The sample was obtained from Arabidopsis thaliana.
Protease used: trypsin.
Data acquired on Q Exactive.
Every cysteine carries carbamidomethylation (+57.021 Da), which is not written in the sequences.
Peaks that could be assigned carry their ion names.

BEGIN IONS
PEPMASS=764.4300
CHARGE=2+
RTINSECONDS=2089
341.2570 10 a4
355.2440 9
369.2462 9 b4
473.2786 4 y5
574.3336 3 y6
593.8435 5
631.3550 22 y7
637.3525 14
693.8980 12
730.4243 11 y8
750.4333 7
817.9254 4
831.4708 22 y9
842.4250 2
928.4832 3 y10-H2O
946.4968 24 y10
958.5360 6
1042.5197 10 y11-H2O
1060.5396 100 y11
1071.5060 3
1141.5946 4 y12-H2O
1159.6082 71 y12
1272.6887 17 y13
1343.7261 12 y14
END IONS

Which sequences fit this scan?
IAALVNDTVGTLAGGR
Confidence: 0.99
Competing matches: none close

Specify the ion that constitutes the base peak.
For m/z 1060.5396, the assignment is y11: the last 11 residues (NDTVGTLAGGR), charge 1+.

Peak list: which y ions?
y5, y6, y7, y8, y9, y10, y11, y12, y13 and y14.

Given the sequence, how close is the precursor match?
Compared with the calculated m/z (764.4281), the error amounts to +2.5 ppm.